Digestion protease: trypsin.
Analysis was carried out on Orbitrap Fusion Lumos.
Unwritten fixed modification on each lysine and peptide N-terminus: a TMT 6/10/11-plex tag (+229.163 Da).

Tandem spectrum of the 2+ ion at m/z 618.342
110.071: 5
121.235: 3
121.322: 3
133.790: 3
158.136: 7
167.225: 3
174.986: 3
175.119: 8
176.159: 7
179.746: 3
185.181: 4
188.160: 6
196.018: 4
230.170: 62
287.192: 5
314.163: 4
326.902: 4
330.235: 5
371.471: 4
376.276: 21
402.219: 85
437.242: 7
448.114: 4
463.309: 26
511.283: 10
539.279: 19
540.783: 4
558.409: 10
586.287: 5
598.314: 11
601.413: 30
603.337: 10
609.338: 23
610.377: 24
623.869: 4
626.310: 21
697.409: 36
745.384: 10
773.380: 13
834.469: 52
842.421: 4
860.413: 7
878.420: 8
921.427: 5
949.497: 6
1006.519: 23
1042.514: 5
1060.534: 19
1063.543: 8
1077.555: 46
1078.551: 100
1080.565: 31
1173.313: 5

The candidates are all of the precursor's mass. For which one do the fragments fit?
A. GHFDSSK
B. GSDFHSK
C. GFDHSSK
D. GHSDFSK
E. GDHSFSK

It's E: GDHSFSK.

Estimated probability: 0.99
Peak labels:
110.071 immonium H
230.170 cleaved tag
287.192 b1
376.276 y1
402.219 b2
463.309 y2
511.283 a3
539.279 b3
598.314 a4
609.338 precursor-H2O++
610.377 y3
626.310 b4
697.409 y4
745.384 a5
773.380 b5
834.469 y5
860.413 b6
949.497 y6